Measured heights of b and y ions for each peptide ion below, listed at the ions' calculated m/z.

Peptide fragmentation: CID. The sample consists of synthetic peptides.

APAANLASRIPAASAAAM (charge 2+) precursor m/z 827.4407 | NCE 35
m=240.13 i=20 <b3>; m=363.17 i=20 <y4>; m=425.21 i=20 <b5>; m=450.20 i=70 <y5>; m=521.24 i=50 <y6>; m=523.28 i=20 <y11^2>; m=531.81 i=20 <b11^2>; m=538.30 i=30 <b6>
m=567.32 i=60 <b12^2>; m=592.28 i=40 <y7>; m=602.84 i=80 <b13^2>; m=609.34 i=30 <b7>; m=615.34 i=10 <y13^2>; m=646.36 i=130 <b14^2>; m=681.88 i=350 <b15^2>; m=689.33 i=659 <y8>
m=696.37 i=150 <b8>; m=717.40 i=899 <b16^2>; m=752.92 i=559 <b17^2>; m=791.92 i=10 <y17^2>; m=802.41 i=60 <y9>; m=852.47 i=140 <b9>; m=958.51 i=40 <y10>; m=965.55 i=999 <b10>
m=1045.55 i=100 <y11>; m=1062.61 i=50 <b11>; m=1116.58 i=110 <y12>; m=1133.64 i=150 <b12>; m=1204.68 i=300 <b13>; m=1229.67 i=20 <y13>; m=1291.71 i=80 <b14>; m=1343.71 i=30 <y14>
m=1362.75 i=30 <b15>; m=1433.79 i=10 <b16>

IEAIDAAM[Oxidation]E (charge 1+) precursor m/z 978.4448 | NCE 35
m=295.10 i=70 <y2>; m=314.17 i=40 <b3>; m=366.13 i=70 <y3>; m=427.26 i=10 <b4>; m=437.17 i=140 <y4>; m=542.28 i=100 <b5>; m=552.20 i=400 <y5>; m=613.32 i=320 <b6>
m=665.28 i=260 <y6>; m=684.36 i=639 <b7>; m=736.32 i=460 <y7>; m=831.39 i=999 <b8>; m=865.36 i=20 <y8>

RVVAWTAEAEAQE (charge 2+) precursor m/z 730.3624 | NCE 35
m=256.18 i=100 <b2>; m=276.12 i=200 <y2>; m=347.16 i=233 <y3>; m=355.25 i=166 <b3>; m=426.28 i=233 <b4>; m=457.25 i=166 <b8^2>; m=476.20 i=166 <y4>; m=492.77 i=266 <b9^2>
m=547.24 i=333 <y5>; m=557.29 i=766 <b10^2>; m=592.81 i=799 <b11^2>; m=612.36 i=899 <b5>; m=656.84 i=666 <b12^2>; m=676.28 i=233 <y6>; m=713.41 i=699 <b6>; m=747.32 i=166 <y7>
m=784.45 i=566 <b7>; m=848.36 i=799 <y8>; m=913.49 i=899 <b8>; m=984.53 i=799 <b9>; m=1034.44 i=633 <y9>; m=1105.48 i=133 <y10>; m=1113.57 i=999 <b10>; m=1184.61 i=866 <b11>
m=1312.66 i=67 <b12>

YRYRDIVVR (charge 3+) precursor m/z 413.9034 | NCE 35
m=175.12 i=240 <y1>; m=187.13 i=10 <y3^2>; m=242.12 i=20 <b3^2>; m=274.19 i=180 <y2>; m=320.17 i=270 <b2>; m=373.26 i=380 <y3>; m=377.69 i=999 <b5^2>; m=379.24 i=40 <y6^2>
m=434.23 i=90 <b6^2>; m=460.77 i=330 <y7^2>; m=483.24 i=290 <b3>; m=486.34 i=569 <y4>; m=533.30 i=230 <b8^2>; m=538.82 i=10 <y8^2>; m=601.37 i=120 <y5>

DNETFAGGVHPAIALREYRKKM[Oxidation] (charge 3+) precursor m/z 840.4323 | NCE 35
m=359.12 i=20 <b3>; m=460.17 i=30 <b4>; m=563.25 i=10 <b11^2>; m=605.84 i=30 <y9^2>; m=607.24 i=30 <b5>; m=662.38 i=30 <y10^2>; m=678.27 i=50 <b6>; m=697.90 i=20 <y11^2>
m=735.29 i=20 <b7>; m=741.41 i=30 <y5>; m=746.43 i=220 <y12^2>; m=747.37 i=70 <b15^2>; m=792.32 i=10 <b8>; m=814.96 i=360 <y13^2>; m=864.49 i=100 <y14^2>; m=889.94 i=110 <b17^2>
m=891.38 i=30 <b9>; m=893.00 i=280 <y15^2>; m=921.51 i=999 <y16^2>; m=957.03 i=899 <y17^2>; m=1028.44 i=50 <b10>; m=1030.56 i=509 <y18^2>; m=1049.53 i=30 <b19^2>; m=1081.09 i=160 <y19^2>
m=1145.61 i=30 <y20^2>; m=1309.62 i=10 <b13>

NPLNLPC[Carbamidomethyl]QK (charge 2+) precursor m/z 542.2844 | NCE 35
m=212.10 i=90 <b2>; m=266.63 i=20 <y4^2>; m=275.17 i=20 <y2>; m=325.19 i=210 <b3>; m=435.20 i=30 <y3>; m=436.74 i=110 <y7^2>; m=439.23 i=190 <b4>; m=485.26 i=450 <y8^2>
m=532.25 i=999 <y4>; m=552.31 i=250 <b5>; m=645.34 i=320 <y5>; m=759.38 i=639 <y6>; m=809.40 i=20 <b7>; m=872.47 i=120 <y7>; m=937.46 i=50 <b8>